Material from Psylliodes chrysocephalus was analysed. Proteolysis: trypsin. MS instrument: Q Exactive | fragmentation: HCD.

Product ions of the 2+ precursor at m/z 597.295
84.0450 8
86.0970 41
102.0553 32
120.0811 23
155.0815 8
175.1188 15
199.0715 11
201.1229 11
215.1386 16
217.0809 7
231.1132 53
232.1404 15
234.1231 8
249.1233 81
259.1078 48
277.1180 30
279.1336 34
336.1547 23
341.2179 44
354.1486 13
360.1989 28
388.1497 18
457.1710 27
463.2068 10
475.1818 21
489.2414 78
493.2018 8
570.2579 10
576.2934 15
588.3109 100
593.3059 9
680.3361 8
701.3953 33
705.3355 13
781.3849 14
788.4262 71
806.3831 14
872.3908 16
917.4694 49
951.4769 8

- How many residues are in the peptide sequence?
  The peptide is 10 residues long.

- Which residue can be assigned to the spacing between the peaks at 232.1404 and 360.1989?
  A gap of 128.0585 fits glutamine (Q), residue mass 128.0586.

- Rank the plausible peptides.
  EFESLVEQGR
Posterior probability: 0.99
Close rivals: none

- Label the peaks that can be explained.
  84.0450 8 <imm(E-H2O)>
86.0970 41 <imm(L/I)>
102.0553 32 <a1>
120.0811 23 <imm(F)>
155.0815 8 <?>
175.1188 15 <y1>
199.0715 11 <int. ES-H2O>
201.1229 11 <int. SL>
215.1386 16 <?>
217.0809 7 <int. ES>
231.1132 53 <?>
232.1404 15 <y2>
234.1231 8 <?>
249.1233 81 <a2>
259.1078 48 <b2-H2O>
277.1180 30 <b2>
279.1336 34 <?>
336.1547 23 <?>
341.2179 44 <?>
354.1486 13 <?>
360.1989 28 <y3>
388.1497 18 <b3-H2O>
457.1710 27 <?>
463.2068 10 <?>
475.1818 21 <b4-H2O>
489.2414 78 <y4>
493.2018 8 <?>
570.2579 10 <?>
576.2934 15 <?>
588.3109 100 <y5>
593.3059 9 <?>
680.3361 8 <?>
701.3953 33 <y6>
705.3355 13 <?>
781.3849 14 <?>
788.4262 71 <y7>
806.3831 14 <?>
872.3908 16 <?>
917.4694 49 <y8>
951.4769 8 <?>

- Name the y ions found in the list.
  y1, y2, y3, y4, y5, y6, y7 and y8.

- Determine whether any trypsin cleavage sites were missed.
  Zero missed sites.

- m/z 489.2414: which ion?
  m/z 489.2414 = y4; the last 4 residues (EQGR), charge 1+.